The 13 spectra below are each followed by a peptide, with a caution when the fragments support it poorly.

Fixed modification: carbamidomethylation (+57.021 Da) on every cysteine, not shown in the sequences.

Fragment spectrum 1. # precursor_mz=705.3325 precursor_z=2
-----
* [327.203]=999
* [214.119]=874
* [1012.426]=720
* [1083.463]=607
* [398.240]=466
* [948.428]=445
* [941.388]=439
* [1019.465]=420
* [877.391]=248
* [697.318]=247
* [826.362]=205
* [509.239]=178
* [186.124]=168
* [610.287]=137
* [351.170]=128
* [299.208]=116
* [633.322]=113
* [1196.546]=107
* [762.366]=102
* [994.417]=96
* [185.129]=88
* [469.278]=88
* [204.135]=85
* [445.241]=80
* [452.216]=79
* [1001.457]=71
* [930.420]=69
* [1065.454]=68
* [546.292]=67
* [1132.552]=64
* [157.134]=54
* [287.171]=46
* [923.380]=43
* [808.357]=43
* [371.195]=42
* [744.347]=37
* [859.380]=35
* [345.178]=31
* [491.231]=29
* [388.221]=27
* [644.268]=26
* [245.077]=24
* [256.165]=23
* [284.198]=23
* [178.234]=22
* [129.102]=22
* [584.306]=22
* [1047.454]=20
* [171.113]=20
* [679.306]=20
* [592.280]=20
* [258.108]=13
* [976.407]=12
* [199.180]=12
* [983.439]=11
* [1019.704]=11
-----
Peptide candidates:
1) (+43.01)-GILAADESTGTM(+15.99)GK (confidence 0.90)
Calculated monoisotopic mass: 1408.6504 Da | Precursor mass error: +0.0 ppm | Observed mass: 1408.650 Da
Peaks accounted for: 204.135 y2; 351.170 y3; 452.216 y4; 509.239 y5; 610.287 y6; 697.318 y7; 826.362 y8; 941.388 y9; 1012.426 y10; 1083.463 y11; 1196.546 y12; 214.119 b2; 327.203 b3; 398.240 b4; 469.278 b5; 584.306 b6; 129.102 y1-18; 287.171 y3-64; 388.221 y4-64; 445.241 y5-64; 491.231 y5-18; 546.292 y6-64; 592.280 y6-18; 633.322 y7-64; 679.306 y7-18; 762.366 y8-64; 808.357 y8-18; 877.391 y9-64; 923.380 y9-18; 948.428 y10-64; 994.417 y10-18; 1019.465 y11-64; 1065.454 y11-18; 1132.552 y12-64; 186.124 a2; 299.208 a3; 157.134 internal LA-28; 185.129 internal LA; 245.077 internal DE; 256.165 internal LAA; 258.108 internal AAD; 371.195 internal LAAD

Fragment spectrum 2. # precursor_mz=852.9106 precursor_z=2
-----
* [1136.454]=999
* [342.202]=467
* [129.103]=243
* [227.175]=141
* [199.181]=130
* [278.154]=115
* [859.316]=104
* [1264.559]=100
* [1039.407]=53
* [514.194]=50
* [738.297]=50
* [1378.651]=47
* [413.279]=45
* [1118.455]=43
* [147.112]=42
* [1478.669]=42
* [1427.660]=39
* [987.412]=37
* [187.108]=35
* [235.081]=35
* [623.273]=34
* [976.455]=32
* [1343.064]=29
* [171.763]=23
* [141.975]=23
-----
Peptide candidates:
1) LLDVKPWDDETDMK (confidence 0.98)
Calculated monoisotopic mass: 1703.8076 Da | Precursor mass error: -0.6 ppm | Observed mass: 1703.807 Da
Peaks accounted for: 147.112 y1; 278.154 y2; 623.273 y5; 738.297 y6; 1039.407 y8; 1136.454 y9; 1264.559 y10; 1478.669 y12; 227.175 b2; 342.202 b3; 1427.660 b12; 129.103 y1-18; 1118.455 y9-18; 199.181 a2; 514.194 internal PWDD

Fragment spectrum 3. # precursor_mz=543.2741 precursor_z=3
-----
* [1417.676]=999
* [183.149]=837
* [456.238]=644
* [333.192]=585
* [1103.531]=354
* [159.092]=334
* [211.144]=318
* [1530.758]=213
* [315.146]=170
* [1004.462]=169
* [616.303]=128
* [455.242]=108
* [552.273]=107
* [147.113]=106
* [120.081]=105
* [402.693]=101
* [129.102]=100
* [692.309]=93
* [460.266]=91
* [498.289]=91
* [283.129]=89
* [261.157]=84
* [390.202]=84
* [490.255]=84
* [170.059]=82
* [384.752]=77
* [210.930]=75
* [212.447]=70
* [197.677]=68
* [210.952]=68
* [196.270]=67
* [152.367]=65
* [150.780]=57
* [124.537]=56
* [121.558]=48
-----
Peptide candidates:
1) PIWQVAEEREENK (confidence 0.99)
Calculated monoisotopic mass: 1626.8002 Da | Precursor mass error: +0.2 ppm | Observed mass: 1626.800 Da
Peaks accounted for: 147.113 y1; 261.157 y2; 390.202 y3; 402.693 y6^2; 1004.462 y8; 1103.531 y9; 552.273 y9^2; 616.303 y10^2; 1417.676 y11; 1530.758 y12; 211.144 b2; 129.102 y1-18; 183.149 a2; 315.146 internal WQ; 159.092 imm W

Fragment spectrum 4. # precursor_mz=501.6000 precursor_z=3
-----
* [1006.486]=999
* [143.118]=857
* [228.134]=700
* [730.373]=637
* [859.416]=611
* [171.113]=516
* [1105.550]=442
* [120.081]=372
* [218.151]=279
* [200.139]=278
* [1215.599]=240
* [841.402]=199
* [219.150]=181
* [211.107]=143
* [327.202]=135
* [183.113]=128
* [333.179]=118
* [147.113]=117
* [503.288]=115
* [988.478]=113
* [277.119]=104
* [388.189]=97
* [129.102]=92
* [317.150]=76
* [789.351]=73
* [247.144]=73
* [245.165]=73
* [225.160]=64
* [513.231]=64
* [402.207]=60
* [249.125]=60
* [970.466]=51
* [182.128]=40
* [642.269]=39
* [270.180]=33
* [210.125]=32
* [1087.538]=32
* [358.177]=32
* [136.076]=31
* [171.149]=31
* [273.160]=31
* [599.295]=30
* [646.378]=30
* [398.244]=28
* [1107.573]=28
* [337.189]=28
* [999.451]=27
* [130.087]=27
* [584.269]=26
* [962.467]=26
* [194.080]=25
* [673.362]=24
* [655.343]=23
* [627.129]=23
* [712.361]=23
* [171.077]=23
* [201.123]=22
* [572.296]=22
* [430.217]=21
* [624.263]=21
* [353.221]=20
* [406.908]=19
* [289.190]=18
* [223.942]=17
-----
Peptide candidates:
1) AVVQVFEGTS(-18.01)GIDAK (confidence 0.45)
2) AVVQVFEGT(-18.01)SGIDAK (confidence 0.40)
Observed mass: 1501.778 Da
Peaks accounted for (best match): 147.113 y1; 218.151 y2; 333.179 y3; 503.288 y5; 572.296 y6; 673.362 y7; 730.373 y8; 859.416 y9; 430.217 y9^2; 1006.486 y10; 1105.550 y11; 171.113 b2; 270.180 b3; 398.244 b4; 129.102 y1-18; 130.087 y1-17; 200.139 y2-18; 201.123 y2-17; 655.343 y7-18; 712.361 y8-18; 841.402 y9-18; 988.478 y10-18; 1087.538 y11-18; 1215.599 y12-18; 143.118 a2; 171.077 internal TS(-18.01); 219.150 internal VF-28; 228.134 internal VQ; 247.144 internal VF; 249.125 internal FE-28; 277.119 internal FE; 327.202 internal VVQ; 120.081 imm F

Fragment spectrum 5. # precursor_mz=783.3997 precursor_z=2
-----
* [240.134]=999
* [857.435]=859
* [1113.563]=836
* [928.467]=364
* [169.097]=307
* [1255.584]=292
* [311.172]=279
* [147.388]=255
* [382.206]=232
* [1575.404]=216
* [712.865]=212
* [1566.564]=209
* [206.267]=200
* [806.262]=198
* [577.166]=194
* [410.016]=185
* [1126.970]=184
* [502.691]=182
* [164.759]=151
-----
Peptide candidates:
1) AAPAAAGGAAPAAAAAEEK (confidence 0.85)
Calculated monoisotopic mass: 1564.7845 Da | Precursor mass error: +0.2 ppm | Observed mass: 1564.785 Da
Peaks accounted for: 857.435 y9; 928.467 y10; 1113.563 y13; 240.134 b3; 311.172 b4; 382.206 b5; 169.097 internal AP

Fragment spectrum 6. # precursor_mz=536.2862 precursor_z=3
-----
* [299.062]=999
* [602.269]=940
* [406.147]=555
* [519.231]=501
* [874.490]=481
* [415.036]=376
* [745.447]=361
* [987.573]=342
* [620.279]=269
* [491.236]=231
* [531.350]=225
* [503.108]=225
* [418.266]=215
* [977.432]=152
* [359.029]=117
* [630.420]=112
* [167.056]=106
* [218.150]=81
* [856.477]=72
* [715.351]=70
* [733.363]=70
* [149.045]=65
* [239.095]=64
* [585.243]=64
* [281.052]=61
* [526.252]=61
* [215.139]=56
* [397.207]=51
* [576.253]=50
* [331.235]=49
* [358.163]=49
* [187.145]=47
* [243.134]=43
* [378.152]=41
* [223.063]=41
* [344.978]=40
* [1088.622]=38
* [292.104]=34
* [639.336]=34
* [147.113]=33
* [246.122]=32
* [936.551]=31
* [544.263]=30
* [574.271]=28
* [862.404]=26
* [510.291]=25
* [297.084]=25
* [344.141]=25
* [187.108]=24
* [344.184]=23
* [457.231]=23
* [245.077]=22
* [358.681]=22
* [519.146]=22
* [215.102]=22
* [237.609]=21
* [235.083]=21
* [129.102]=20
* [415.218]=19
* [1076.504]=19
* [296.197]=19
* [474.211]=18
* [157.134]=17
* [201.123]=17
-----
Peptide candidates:
1) HN(-17.03)GNITLEDVISIAK (confidence 0.60)
2) HNGN(-17.03)ITLEDVISIAK (confidence 0.10)
Observed mass: 1605.837 Da
Peaks accounted for (best match): 147.113 y1; 218.150 y2; 331.235 y3; 418.266 y4; 531.350 y5; 630.420 y6; 745.447 y7; 874.490 y8; 987.573 y9; 1088.622 y10; 235.083 b2; 292.104 b3; 406.147 b4; 519.231 b5; 620.279 b6; 733.363 b7; 862.404 b8; 977.432 b9; 1076.504 b10; 129.102 y1-18; 201.123 y2-17; 856.477 y8-18; 602.269 b6-18; 715.351 b7-18; 378.152 a4; 491.236 a5; 187.108 internal DV-28; 187.145 internal IT-28; 215.102 internal DV; 215.139 internal IT; 243.134 internal LE; 245.077 internal ED; 344.184 internal TLE; 358.163 internal LED; 415.218 internal DVIS; 457.231 internal LEDV

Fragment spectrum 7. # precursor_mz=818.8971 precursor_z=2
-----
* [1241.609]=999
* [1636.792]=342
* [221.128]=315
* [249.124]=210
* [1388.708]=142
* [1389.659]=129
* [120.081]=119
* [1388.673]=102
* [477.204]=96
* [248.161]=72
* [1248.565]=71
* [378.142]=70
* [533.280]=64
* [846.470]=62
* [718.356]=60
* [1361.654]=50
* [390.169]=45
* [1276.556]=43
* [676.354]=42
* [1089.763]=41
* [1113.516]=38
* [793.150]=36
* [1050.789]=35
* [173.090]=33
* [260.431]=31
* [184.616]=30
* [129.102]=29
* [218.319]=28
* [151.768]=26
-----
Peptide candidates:
1) TFFPEEVSSMVLTK and a sodium ion in place of a proton (+21.982 Da), position not fixed by the fragments (confidence 0.40)
Observed mass: 1635.780 Da
Peaks accounted for: 248.161 y2; 1241.609 y11; 1388.673 y12; 249.124 b2; 1276.556 b11; 129.102 y1-18; 846.470 y8-18; 221.128 a2; 1248.565 a11; 1636.792 precursor; 120.081 imm F

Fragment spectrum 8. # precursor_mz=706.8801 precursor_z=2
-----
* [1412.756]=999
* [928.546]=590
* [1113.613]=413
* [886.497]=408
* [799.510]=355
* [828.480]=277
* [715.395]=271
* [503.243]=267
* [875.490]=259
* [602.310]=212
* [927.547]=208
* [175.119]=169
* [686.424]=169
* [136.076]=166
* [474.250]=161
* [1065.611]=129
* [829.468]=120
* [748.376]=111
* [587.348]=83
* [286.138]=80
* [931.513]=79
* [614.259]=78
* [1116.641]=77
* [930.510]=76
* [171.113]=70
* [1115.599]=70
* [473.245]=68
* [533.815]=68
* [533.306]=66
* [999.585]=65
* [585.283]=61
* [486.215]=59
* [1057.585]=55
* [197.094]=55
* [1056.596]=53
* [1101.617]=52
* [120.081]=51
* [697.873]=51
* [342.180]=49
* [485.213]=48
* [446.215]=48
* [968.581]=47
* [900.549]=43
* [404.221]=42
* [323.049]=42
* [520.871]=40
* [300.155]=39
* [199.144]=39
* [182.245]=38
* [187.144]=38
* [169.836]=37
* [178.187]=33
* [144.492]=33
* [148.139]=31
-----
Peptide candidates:
1) ADIGEVLLVGGMT(-18.01)R (confidence 0.85)
Calculated monoisotopic mass: 1411.7493 Da | Precursor mass error: -2.6 ppm | Protein match: Heat shock 70 kDa protein cognate 5 (LOC113505692, A0A7E5WTY1) | Observed mass: 1411.746 Da
Peaks accounted for: 175.119 y1; 446.215 y4; 503.243 y5; 602.310 y6; 715.395 y7; 828.480 y8; 927.547 y9; 1056.596 y10; 1113.613 y11; 300.155 b3; 486.215 b5; 585.283 b6; 697.873 precursor-18^2; 1412.756 precursor; 286.138 internal DIG

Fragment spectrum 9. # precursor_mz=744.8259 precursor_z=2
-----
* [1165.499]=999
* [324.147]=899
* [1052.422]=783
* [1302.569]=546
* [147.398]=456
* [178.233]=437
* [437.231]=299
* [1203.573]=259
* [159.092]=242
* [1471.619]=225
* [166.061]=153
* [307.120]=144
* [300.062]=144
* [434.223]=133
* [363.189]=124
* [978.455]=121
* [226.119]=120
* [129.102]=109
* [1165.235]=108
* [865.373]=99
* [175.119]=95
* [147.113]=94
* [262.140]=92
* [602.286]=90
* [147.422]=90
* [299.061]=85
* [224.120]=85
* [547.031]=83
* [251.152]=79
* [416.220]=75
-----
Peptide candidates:
1) WHLN(+0.98)EDQMATDK (confidence 0.80)
2) WHLNEDQ(+0.98)MATDK (confidence 0.15)
Observed mass: 1487.637 Da
Peaks accounted for (best match): 147.113 y1; 262.140 y2; 363.189 y3; 434.223 y4; 1052.422 y9; 1165.499 y10; 1302.569 y11; 324.147 b2; 437.231 b3; 129.102 y1-18; 416.220 y4-18; 251.152 internal HL; 159.092 imm W

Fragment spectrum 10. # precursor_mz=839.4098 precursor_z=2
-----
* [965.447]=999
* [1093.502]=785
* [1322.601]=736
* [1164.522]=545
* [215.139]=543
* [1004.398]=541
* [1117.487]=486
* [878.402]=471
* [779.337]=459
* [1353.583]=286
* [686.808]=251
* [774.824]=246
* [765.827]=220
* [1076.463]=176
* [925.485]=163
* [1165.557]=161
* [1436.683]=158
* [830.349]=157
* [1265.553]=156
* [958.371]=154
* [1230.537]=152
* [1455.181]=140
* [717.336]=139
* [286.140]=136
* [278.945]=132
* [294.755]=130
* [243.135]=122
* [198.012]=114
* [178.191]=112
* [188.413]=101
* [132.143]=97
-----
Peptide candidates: none found
Observed mass: 1676.805 Da

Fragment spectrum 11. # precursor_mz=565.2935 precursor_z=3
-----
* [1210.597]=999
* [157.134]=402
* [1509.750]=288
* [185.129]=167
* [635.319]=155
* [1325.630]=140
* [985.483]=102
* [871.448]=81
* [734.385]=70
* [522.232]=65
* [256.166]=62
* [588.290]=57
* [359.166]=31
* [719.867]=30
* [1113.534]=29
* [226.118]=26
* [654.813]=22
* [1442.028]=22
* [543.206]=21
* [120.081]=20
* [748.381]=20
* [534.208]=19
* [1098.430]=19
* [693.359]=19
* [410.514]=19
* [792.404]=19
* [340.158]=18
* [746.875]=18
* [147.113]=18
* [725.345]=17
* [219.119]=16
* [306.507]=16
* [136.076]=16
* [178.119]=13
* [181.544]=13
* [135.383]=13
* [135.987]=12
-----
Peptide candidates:
1) AIALDPQNHVLYSN(-17.03)R (confidence 0.70)
Observed mass: 1692.859 Da
Peaks accounted for: 359.166 y3; 522.232 y4; 635.319 y5; 734.385 y6; 871.448 y7; 985.483 y8; 1113.534 y9; 1210.597 y10; 1325.630 y11; 719.867 y12^2; 1509.750 y13; 185.129 b2; 256.166 b3; 654.813 y11-17^2; 746.875 y13-17^2; 157.134 a2; 226.118 internal PQ; 136.076 imm Y

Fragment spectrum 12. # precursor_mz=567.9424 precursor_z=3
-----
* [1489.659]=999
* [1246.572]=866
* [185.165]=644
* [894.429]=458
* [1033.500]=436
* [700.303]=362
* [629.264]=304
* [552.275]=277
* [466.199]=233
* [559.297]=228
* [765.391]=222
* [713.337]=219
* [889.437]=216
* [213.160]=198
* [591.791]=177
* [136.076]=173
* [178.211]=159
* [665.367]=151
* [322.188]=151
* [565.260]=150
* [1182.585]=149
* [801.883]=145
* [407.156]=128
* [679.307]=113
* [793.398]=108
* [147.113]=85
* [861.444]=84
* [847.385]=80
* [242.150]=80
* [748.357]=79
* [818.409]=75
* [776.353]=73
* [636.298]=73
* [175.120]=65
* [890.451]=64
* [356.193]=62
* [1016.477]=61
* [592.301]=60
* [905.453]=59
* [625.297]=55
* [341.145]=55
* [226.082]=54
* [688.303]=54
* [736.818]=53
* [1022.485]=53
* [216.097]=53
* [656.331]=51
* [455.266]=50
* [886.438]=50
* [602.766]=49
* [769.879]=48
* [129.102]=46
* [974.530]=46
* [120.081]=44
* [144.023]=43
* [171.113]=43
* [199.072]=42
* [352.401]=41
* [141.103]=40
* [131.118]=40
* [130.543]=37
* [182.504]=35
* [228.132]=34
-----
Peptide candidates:
1) VINEPTAAALAYGM(+15.99)DK + a sodium ion in place of a proton (+21.982 Da) (site open) (confidence 0.90)
Observed mass: 1700.805 Da
Peaks accounted for: 147.113 y1; 466.199 y4; 629.264 y5; 700.303 y6; 688.303 y13^2; 1489.659 y14; 801.883 y15^2; 213.160 b2; 818.409 b8; 889.437 b9; 129.102 y1-18; 565.260 y5-64; 636.298 y6-64; 679.307 y13-18^2; 736.818 y14-17^2; 769.879 y15-64^2; 185.165 a2; 861.444 a9; 136.076 imm Y

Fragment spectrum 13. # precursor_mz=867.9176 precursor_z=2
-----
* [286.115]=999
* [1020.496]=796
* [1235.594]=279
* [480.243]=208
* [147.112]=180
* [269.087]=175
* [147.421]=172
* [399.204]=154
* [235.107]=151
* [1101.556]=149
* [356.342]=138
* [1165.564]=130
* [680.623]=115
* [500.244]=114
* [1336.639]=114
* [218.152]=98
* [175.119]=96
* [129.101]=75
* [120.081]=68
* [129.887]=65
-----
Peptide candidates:
1) (+43.01)-NQLTTNPENTVFDAK (confidence 0.80)
Observed mass: 1733.821 Da
Peaks accounted for: 147.112 y1; 218.152 y2; 480.243 y4; 1020.496 y9; 1235.594 y11; 1336.639 y12; 286.115 b2; 399.204 b3; 500.244 b4; 129.101 y1-18; 269.087 b2-17; 120.081 imm F

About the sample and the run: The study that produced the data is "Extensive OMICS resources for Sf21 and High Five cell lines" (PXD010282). The study covers Spodoptera frugiperda and Trichoplusia ni. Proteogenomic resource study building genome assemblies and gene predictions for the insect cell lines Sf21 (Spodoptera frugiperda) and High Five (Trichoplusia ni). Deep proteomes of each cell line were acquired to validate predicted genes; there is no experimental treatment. Proteins were subjected to digestion with trypsin. Multiply charged fragments may be listed at their singly charged m/z, since the data were charge-deconvoluted.